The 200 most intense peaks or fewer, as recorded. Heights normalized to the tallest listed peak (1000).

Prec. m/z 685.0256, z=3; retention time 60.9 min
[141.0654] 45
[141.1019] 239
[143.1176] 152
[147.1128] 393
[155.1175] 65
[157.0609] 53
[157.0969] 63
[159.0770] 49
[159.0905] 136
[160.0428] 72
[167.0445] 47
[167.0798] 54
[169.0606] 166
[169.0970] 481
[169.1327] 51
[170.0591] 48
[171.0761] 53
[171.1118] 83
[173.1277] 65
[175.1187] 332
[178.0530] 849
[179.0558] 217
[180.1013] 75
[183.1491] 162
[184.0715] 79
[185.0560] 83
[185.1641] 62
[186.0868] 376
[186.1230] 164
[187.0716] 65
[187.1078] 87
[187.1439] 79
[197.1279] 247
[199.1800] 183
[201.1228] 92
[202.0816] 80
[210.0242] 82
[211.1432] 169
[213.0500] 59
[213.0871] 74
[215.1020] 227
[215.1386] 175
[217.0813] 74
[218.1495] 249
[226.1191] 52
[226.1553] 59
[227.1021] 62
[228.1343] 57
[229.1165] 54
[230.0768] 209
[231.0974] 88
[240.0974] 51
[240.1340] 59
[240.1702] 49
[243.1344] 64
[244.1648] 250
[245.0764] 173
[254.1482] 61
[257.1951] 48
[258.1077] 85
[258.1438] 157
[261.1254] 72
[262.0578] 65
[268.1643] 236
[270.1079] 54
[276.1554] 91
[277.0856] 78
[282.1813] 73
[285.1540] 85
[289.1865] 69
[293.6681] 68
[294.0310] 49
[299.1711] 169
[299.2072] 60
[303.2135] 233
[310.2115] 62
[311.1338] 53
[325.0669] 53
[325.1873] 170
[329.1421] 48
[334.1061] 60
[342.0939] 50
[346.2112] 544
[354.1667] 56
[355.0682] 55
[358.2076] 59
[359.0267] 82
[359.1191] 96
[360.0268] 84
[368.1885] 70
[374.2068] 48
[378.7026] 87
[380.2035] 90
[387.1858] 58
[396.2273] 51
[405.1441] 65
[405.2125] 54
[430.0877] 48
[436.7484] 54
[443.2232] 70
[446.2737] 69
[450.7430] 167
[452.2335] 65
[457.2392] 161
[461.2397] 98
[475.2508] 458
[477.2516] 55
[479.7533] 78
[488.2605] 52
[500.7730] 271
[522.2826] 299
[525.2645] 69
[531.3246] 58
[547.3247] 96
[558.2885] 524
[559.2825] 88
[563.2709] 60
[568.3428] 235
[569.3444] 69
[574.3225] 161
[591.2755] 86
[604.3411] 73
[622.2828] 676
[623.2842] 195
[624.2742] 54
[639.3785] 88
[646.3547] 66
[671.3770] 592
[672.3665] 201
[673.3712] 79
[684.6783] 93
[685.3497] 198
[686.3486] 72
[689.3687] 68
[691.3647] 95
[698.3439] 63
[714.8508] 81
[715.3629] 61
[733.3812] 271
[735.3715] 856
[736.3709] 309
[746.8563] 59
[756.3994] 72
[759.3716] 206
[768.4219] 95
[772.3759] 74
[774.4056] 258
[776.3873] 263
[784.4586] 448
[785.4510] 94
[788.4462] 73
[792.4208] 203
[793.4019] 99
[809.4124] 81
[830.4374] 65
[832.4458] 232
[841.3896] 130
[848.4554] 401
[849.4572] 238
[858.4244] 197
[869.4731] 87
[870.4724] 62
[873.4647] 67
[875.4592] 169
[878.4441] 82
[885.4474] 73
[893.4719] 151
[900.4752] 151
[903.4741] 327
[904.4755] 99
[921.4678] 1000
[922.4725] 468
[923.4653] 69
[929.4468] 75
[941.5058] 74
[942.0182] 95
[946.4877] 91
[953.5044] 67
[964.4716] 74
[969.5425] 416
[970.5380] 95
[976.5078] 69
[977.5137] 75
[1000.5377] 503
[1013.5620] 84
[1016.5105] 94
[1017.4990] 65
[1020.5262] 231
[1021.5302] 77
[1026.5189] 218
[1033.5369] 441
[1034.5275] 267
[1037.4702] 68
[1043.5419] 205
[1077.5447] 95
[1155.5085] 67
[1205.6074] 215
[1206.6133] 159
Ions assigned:
m/z 141.1019: b3-H2O++
m/z 147.1128: y1
m/z 201.1228: y2-NH3
m/z 211.1432: b2-NH3
m/z 218.1495: y2
m/z 240.0974: internal EGA-H2O
m/z 258.1077: internal EGA
m/z 282.1813: b3-NH3
m/z 285.1540: internal VGQ
m/z 289.1865: y3
m/z 293.6681: b6-H2O++
m/z 299.1711: internal GQL
m/z 299.2072: b3
m/z 334.1061: internal M(+15.99)EG
m/z 346.2112: y4
m/z 368.1885: y7++
m/z 387.1858: internal TEVG
m/z 405.1441: internal M(+15.99)EGA
m/z 446.2737: b4
m/z 452.2335: b9-H2O++
m/z 457.2392: y5-H2O
m/z 461.2397: b9++
m/z 475.2508: y5
m/z 479.7533: y9-H2O++
m/z 547.3247: b5
m/z 558.2885: y11-NH3++
m/z 604.3411: b6
m/z 622.2828: y6
m/z 623.2842: y6 isotope
m/z 671.3770: y7-CH4SO
m/z 691.3647: b7
m/z 735.3715: y7
m/z 736.3709: y7 isotope
m/z 774.4056: b8-H2O
m/z 784.4586: y8-CH4SO
m/z 792.4208: b8
m/z 830.4374: y8-H2O
m/z 848.4554: y8
m/z 849.4572: y8 isotope
m/z 893.4719: a9
m/z 903.4741: b9-H2O
m/z 904.4755: b9-H2O isotope
m/z 921.4678: b9
m/z 922.4725: b9 isotope
m/z 969.5425: y10-CH4SO
m/z 970.5380: y10-CH4SO isotope
m/z 976.5078: y9
m/z 977.5137: y9 isotope
m/z 1016.5105: y10-NH3
m/z 1020.5262: b10
m/z 1021.5302: b10 isotope
m/z 1033.5369: y10
m/z 1077.5447: b11
m/z 1205.6074: b12
m/z 1206.6133: b12 isotope
Peptide: KVAFTGSTEVGQLIM(+15.99)EGAAK (almost certain, 99%)
Modified residues: oxidation on M15 | Calculated mass: 2052.0561 Da | Share of listed intensity explained: 43% | Bonds covered: 17 of 19 | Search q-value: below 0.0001 | Protein match: Omega-crystallin (DPMN_143512, A0A9D4GGH5) | Protein positions: 236-255 | Organism: Dreissena polymorpha

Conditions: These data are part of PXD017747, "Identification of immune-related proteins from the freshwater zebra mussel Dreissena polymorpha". Taxonomy: Dreissena polymorpha. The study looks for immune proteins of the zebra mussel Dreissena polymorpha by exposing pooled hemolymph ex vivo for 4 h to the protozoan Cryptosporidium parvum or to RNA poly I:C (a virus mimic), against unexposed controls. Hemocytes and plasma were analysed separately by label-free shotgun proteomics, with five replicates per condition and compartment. Enzyme used for proteolysis: trypsin. These spectra were measured on Q Exactive HF.